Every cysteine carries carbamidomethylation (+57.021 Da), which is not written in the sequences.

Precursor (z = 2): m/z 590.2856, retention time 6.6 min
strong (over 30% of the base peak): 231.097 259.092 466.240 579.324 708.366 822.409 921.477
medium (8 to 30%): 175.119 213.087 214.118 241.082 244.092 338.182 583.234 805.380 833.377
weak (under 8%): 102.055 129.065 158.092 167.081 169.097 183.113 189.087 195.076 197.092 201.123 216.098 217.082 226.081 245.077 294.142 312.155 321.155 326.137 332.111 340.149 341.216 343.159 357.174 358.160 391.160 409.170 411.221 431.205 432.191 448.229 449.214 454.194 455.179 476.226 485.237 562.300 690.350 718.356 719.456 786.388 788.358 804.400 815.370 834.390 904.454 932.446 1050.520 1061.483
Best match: EEVNELQYR - confident, 99%
Mods: none
Error: -0.1 ppm
Share of listed intensity explained: 83%
Bonds covered: 8 of 8
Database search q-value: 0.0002
Precursor neutral mass: 1178.557 Da
Stretches of unproven order: none
Interpreted peaks:
102.06 → a1
158.09 → y1-NH3
175.12 → y1
214.12 → internal VN
216.10 → internal NE-CO
226.08 → internal NE-H2O
231.10 → a2
241.08 → b2-H2O
244.09 → internal NE
259.09 → b2
321.16 → y2-NH3
338.18 → y2
340.15 → b3-H2O
343.16 → internal EVN
357.17 → internal NEL
358.16 → b3
448.23 → y3-H2O
449.21 → y3-NH3
454.19 → b4-H2O
455.18 → b4-NH3
466.24 → y3
485.24 → internal NELQ
562.30 → y4-NH3
579.32 → y4
583.23 → b5-H2O
690.35 → y5-H2O
708.37 → y5
804.40 → y6-H2O
805.38 → y6-NH3
822.41 → y6
904.45 → y7-NH3
921.48 → y7
1050.52 → y8

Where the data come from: Sample details: material: cells. Protease used: trypsin. The instrument used was Orbitrap Fusion Lumos.